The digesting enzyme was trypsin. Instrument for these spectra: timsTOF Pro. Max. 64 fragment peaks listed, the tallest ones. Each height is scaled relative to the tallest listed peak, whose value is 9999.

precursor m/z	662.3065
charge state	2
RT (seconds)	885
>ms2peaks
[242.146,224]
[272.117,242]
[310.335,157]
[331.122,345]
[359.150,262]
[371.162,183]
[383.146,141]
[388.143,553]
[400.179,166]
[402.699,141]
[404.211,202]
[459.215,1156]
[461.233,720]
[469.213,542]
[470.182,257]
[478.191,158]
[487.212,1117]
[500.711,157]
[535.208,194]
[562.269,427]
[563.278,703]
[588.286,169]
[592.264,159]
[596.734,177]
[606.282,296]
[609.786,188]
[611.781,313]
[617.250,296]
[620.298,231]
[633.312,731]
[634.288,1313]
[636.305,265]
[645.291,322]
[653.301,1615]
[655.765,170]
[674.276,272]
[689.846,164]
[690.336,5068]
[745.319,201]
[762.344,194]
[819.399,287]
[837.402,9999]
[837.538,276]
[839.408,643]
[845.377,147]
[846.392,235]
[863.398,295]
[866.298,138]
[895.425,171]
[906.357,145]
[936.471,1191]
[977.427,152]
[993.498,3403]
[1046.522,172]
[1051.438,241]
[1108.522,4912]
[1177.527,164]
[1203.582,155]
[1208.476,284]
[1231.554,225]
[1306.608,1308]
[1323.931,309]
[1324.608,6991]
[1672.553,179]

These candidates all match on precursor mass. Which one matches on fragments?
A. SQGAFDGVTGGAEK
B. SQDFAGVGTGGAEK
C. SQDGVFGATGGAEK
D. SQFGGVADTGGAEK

C fits best. Count the b and y ions that match: 7 for A, 10 for B, 16 for C and 7 for D.

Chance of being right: 0.99
Fragment annotation: {"331.122": "b(3)", "388.143": "b(4)", "400.179": "int(QDGV)", "404.211": "y(4)", "459.215": "a(5)", "461.233": "y(5)", "470.182": "b(5)-NH3", "487.212": "b(5)", "562.269": "y(6)", "606.282": "a(6)", "609.786": "y(13)-H2O++", "617.250": "b(6)-NH3", "633.312": "y(7)", "634.288": "b(6)", "653.301": "p-H2O++", "674.276": "b(7)-NH3", "690.336": "y(8)", "745.319": "b(8)-NH3", "762.344": "b(8)", "819.399": "y(9)-H2O", "837.402": "y(9)", "845.377": "b(9)-H2O", "863.398": "b(9)", "936.471": "y(10)", "977.427": "b(11)", "993.498": "y(11)", "1108.522": "y(12)", "1177.527": "b(13)"}